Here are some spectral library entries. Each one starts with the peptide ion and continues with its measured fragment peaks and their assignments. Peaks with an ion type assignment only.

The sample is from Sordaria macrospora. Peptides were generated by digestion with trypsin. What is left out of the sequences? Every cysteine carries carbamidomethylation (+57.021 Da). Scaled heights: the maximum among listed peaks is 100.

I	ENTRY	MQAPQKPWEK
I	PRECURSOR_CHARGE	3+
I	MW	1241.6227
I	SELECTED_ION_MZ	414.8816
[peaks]
	104.053:80 [immonium M]
	129.102:29 [y(1)-H2O+]
	130.086:10 [y(1)-NH3+]
	141.102:6 [AP-CO internal]
	147.113:17 [y(1)+]
	169.097:5 [AP internal]
	172.107:9 [QA-CO internal]
	198.124:3 [PQ-CO internal]
	200.103:5 [QA internal]
	226.118:21 [PQ internal]
	243.079:11 [b(2)-NH3+]
	256.144:5 [PW-CO internal]
	258.146:6 [y(2)-H2O+]
	260.106:24 [b(2)+]
	276.155:9 [y(2)+]
	284.140:11 [PW internal]
	297.155:5 [QAP internal]
	316.128:1 [WE internal]
	331.143:13 [b(3)+]
	354.213:13 [PQK internal]
	413.182:9 [PWE internal]
	447.745:4 [y(7)-H2O++]
	448.237:1 [y(7)-NH3++]
	462.236:10 [y(3)+]
	541.275:6 [y(4)-H2O+]
	547.295:8 [y(9)-H2O++]
	547.788:13 [y(9)-NH3++]
	559.288:69 [y(4)+]
	637.343:2 [PQKPW internal]
	687.382:22 [y(5)+]
	766.390:8 [PQKPWE internal]
	797.430:10 [y(6)-H2O+]
	815.442:11 [y(6)+]
	912.492:100 [y(7)+]
	983.531:29 [y(8)+]
END
Estimated probability: 99%

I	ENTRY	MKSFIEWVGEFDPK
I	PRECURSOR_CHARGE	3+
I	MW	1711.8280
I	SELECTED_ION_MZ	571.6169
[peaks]
	129.102:23 [y(1)-H2O+]
	130.087:3 [y(1)-NH3+]
	147.113:9 [y(1)+]
	159.092:43 [immonium W]
	187.071:5 [GE internal]
	207.114:3 [SF-CO internal]
	215.140:1 [IE-CO internal]
	226.155:14 [y(2)-H2O+]
	235.108:5 [SF internal]
	243.136:2 [IE internal]
	244.166:100 [y(2)+]
	260.144:4 [b(2)+]
	263.104:3 [FD internal]
	286.142:3 [VGE internal]
	288.134:1 [EW-CO internal]
	298.120:3 [EW-H2O internal]
	316.130:3 [EW internal]
	341.185:1 [y(3)-H2O+]
	348.191:4 [SFI internal]
	359.193:3 [y(3)+]
	449.169:3 [GEFD internal]
	476.288:1 [KSFI internal]
	477.234:6 [SFIE internal]
	494.244:1 [b(4)+]
	506.261:10 [y(4)+]
	607.325:5 [b(5)+]
	635.310:6 [y(5)+]
	692.324:84 [y(6)+]
	718.362:4 [b(6)-H2O+]
	736.368:13 [b(6)+]
	791.393:23 [y(7)+]
	904.437:3 [b(7)-H2O+]
	922.449:14 [b(7)+]
	1106.514:1 [y(9)+]
END
Estimated probability: 99%

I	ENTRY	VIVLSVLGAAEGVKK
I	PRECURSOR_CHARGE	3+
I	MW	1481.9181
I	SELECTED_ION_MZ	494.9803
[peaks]
	129.102:7 [y(1)-H2O+]
	130.086:2 [y(1)-NH3+]
	147.112:3 [y(1)+]
	159.112:8 [SV-CO internal]
	185.164:100 [a(2)+]
	187.108:6 [SV internal]
	201.123:4 [LS internal]
	213.159:52 [b(2)+]
	275.207:8 [y(2)+]
	282.181:22 [VLS-H2O internal]
	300.191:14 [VLS internal]
	312.227:6 [b(3)+]
	326.241:1 [IVL internal]
	380.222:2 [y(8)++]
	399.259:4 [VLSV internal]
	413.277:3 [IVLS internal]
	431.297:8 [y(4)+]
	436.764:7 [y(9)++]
	486.299:4 [y(10)++]
	512.344:1 [b(5)+]
	529.814:9 [y(11)++]
	560.340:6 [y(5)+]
	586.354:10 [y(12)++]
	593.401:2 [b(6)-H2O+]
	631.378:10 [y(6)+]
	635.891:10 [y(13)++]
	702.414:9 [y(7)+]
	741.426:2 [y(8)-H2O+]
	759.435:69 [y(8)+]
	872.519:49 [y(9)+]
	971.591:11 [y(10)+]
	1040.608:1 [y(11)-H2O+]
	1058.619:43 [y(11)+]
	1171.704:5 [y(12)+]
END
Estimated probability: 99%

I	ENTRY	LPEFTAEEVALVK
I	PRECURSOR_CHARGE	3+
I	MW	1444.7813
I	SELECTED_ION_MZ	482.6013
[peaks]
	120.080:7 [immonium F]
	129.102:20 [y(1)-H2O+]
	130.086:15 [y(1)-NH3+]
	143.118:3 [VA-CO internal]
	147.113:48 [y(1)+]
	157.133:7 [AL-CO internal]
	171.113:8 [VA internal]
	173.092:7 [TA internal]
	183.148:7 [a(2)+]
	185.128:17 [AL internal]
	199.107:8 [PE-CO internal]
	201.088:10 [AE internal]
	201.123:4 [EV-CO internal]
	211.144:8 [b(2)+]
	227.102:41 [PE internal]
	228.170:7 [y(2)-H2O+]
	229.118:4 [EV internal]
	241.081:13 [EE-H2O internal]
	246.181:61 [y(2)+]
	249.122:2 [FT internal]
	259.092:7 [EE internal]
	265.188:5 [y(5)++]
	282.143:6 [EVA-H2O internal]
	284.196:22 [VAL internal]
	300.155:14 [EVA internal]
	302.149:4 [FTA-H2O internal]
	320.160:2 [FTA internal]
	322.175:2 [b(3)-H2O+]
	340.148:7 [EEV-H2O internal]
	340.186:14 [b(3)+]
	358.159:2 [EEV internal]
	359.266:36 [y(3)+]
	374.171:42 [PEF internal]
	383.263:2 [VALV internal]
	413.238:14 [EVAL internal]
	429.199:6 [AEEV internal]
	430.302:100 [y(4)+]
	459.259:10 [a(4)+]
	475.217:13 [PEFT internal]
	487.254:15 [b(4)+]
	529.370:65 [y(5)+]
	546.256:19 [PEFTA internal]
	560.310:10 [a(5)+]
	570.292:42 [b(5)-H2O+]
	588.301:25 [b(5)+]
	640.401:12 [y(6)-H2O+]
	641.328:19 [b(6)-H2O+]
	658.411:61 [y(6)+]
	675.299:9 [PEFTAE internal]
	760.383:5 [a(7)+]
	769.446:23 [y(7)-H2O+]
	770.369:3 [b(7)-H2O+]
	787.456:27 [y(7)+]
	788.375:20 [b(7)+]
	889.423:2 [a(8)+]
	899.413:6 [b(8)-H2O+]
	917.425:24 [b(8)+]
	1016.479:2 [b(9)+]
END
Estimated probability: 95%

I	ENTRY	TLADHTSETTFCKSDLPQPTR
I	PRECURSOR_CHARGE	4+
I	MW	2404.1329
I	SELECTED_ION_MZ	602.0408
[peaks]
	175.119:14 [y(1)+]
	187.113:3 [y(3)++]
	187.144:97 [a(2)+]
	197.128:5 [b(2)-H2O+]
	215.139:17 [b(2)+]
	226.119:16 [PQ internal]
	239.113:4 [HT internal]
	253.093:3 [DH internal]
	276.167:3 [y(2)+]
	289.133:10 [CK internal]
	308.105:2 [FC internal]
	324.130:9 [ADH internal]
	355.206:2 [y(3)-H2O+]
	356.192:8 [y(3)-NH3+]
	373.219:100 [y(3)+]
	425.175:4 [ADHT internal]
	444.246:7 [KSDL internal]
	483.268:2 [y(4)-H2O+]
	484.252:7 [y(4)-NH3+]
	491.190:4 [CKSD internal]
	501.277:14 [y(4)+]
	538.262:2 [b(5)+]
	581.305:3 [y(5)-NH3+]
	598.330:84 [y(5)+]
	639.304:2 [b(6)+]
	711.414:22 [y(6)+]
	775.879:2 [y(13)++]
	826.452:10 [y(7)+]
	837.365:6 [b(8)-H2O+]
	839.360:3 [b(15)-NH3++]
	847.869:5 [b(15)++]
	855.377:8 [b(8)+]
	913.473:38 [y(8)+]
	938.415:4 [b(9)-H2O+]
	956.423:5 [b(9)+]
	1039.472:5 [b(10)-H2O+]
	1041.555:6 [y(9)+]
	1057.475:4 [b(10)+]
	1186.529:5 [b(11)-H2O+]
	1201.585:7 [y(10)+]
	1204.548:6 [b(11)+]
	1766.817:9 [y(15)+]
	1807.805:5 [b(16)+]
	1867.870:12 [y(16)+]
END
Estimated probability: 99%

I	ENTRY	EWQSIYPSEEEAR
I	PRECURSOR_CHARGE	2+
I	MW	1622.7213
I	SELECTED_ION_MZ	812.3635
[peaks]
	136.076:7 [immonium Y]
	159.091:6 [immonium W]
	173.128:2 [SI-CO internal]
	175.119:7 [y(1)+]
	198.087:11 [QS-H2O internal]
	201.123:3 [SI internal]
	216.098:6 [QS internal]
	246.156:8 [y(2)+]
	288.134:10 [a(2)+]
	298.118:22 [b(2)-H2O+]
	311.170:5 [QSI-H2O internal]
	315.145:7 [WQ internal]
	316.126:9 [b(2)+]
	329.180:1 [QSI internal]
	375.194:2 [y(3)+]
	409.185:1 [y(7)++]
	426.178:14 [b(3)-H2O+]
	444.185:7 [b(3)+]
	504.239:5 [y(4)+]
	513.208:15 [b(4)-H2O+]
	531.219:5 [b(4)+]
	626.288:5 [b(5)-H2O+]
	646.297:4 [y(11)-NH3++]
	720.314:6 [y(6)+]
	799.359:1 [y(7)-H2O+]
	800.347:6 [y(7)-NH3+]
	817.365:100 [y(7)+]
	962.419:5 [y(8)-H2O+]
	980.428:90 [y(8)+]
	1093.517:13 [y(9)+]
	1163.521:2 [y(10)-NH3+]
	1180.542:29 [y(10)+]
	1291.580:5 [y(11)-NH3+]
	1308.589:4 [y(11)+]
END
Estimated probability: 90%